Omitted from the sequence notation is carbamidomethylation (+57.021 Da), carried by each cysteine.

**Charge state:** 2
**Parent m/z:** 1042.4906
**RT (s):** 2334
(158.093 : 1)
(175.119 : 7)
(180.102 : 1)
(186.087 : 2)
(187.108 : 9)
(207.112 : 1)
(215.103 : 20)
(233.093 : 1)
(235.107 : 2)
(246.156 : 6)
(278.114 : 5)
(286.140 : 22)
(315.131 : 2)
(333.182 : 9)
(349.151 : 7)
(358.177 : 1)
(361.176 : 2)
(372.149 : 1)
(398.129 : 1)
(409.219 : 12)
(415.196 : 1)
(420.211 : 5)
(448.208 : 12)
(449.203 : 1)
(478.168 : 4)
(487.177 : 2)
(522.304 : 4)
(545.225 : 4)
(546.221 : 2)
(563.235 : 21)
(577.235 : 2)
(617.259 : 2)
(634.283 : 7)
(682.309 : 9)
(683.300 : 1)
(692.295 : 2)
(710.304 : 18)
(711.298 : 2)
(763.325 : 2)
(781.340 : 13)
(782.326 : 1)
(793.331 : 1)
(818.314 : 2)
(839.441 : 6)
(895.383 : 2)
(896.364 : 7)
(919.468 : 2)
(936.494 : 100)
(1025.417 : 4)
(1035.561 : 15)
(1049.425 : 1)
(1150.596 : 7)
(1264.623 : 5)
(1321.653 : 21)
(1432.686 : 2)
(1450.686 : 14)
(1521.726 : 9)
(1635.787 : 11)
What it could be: {"DVAYNAEGNDVPGPYIYAR": "99%"}
Precursor mass error: +0.9 ppm
Bond coverage: 15 of 18
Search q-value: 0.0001
Protein match: Lipoprotein (MXAN_3103, Q1D7R7)
Residues: 96-114
Measured neutral mass: 2082.967 Da
Order not shown by the fragments: D1-V2, G13-Y15
Ions assigned: 158.093 is y1-17; 175.119 is y1; 186.087 is internal NA; 187.108 is a2; 207.112 is internal AY-28; 215.103 is b2; 235.107 is internal AY; 246.156 is y2; 278.114 is internal YN; 286.140 is b3; 315.131 is internal NAE; 349.151 is internal AYN; 372.149 is internal NAEG; 409.219 is y3; 415.196 is internal PGPY; 449.203 is b4; 522.304 is y4; 546.221 is b5-17; 617.259 is b6-17; 634.283 is b6; 763.325 is b7; 839.441 is y7; 919.468 is y8-17; 936.494 is y8; 1035.561 is y9; 1049.425 is b10; 1150.596 is y10; 1264.623 is y11; 1321.653 is y12; 1432.686 is y13-18; 1450.686 is y13; 1521.726 is y14; 1635.787 is y15

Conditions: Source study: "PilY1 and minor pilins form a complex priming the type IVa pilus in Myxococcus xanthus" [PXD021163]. The origin of the sample is Myxococcus xanthus DK 1622. Experimental condition: strain: DK1622 derivative. Digestion: trypsin. Recorded on Q Exactive.